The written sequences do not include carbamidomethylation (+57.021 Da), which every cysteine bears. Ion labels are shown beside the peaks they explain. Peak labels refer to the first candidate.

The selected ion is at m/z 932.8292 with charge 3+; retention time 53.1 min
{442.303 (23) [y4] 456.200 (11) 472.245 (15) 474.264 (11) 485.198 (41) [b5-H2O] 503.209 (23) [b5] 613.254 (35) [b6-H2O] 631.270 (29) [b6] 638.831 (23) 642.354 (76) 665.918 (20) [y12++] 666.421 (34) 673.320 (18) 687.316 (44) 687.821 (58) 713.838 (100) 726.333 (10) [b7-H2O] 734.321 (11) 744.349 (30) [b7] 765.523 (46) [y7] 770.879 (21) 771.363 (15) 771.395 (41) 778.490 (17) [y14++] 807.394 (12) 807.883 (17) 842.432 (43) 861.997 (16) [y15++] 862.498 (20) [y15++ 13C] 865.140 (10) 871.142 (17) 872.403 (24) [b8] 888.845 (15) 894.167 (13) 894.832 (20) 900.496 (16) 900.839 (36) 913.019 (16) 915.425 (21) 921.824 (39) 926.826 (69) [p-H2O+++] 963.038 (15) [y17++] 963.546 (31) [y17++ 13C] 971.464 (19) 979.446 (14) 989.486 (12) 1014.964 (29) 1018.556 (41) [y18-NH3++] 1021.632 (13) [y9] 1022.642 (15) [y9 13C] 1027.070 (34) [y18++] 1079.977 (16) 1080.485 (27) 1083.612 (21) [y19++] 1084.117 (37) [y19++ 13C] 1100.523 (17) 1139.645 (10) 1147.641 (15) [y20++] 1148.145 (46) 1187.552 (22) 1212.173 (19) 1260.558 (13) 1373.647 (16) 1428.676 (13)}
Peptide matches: {"EGSTQQLQTTS(ph)PKPLVQQPILPVVK": "good, 85%", "something else": "speculative, 15%"}
Mods: phosphorylation on S11
Chemical formula: C121H207N32O41P
Bonds covered: 10 of 24
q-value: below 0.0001
Species: Homo sapiens
Order not fixed by the main ion series: E1-Q5, P12-K13, P14-V16, P19-L21, P22-K25

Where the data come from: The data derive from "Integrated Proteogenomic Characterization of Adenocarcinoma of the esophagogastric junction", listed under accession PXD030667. Source species: Homo sapiens. Proteins were digested with trypsin. Source instrument: autoflex.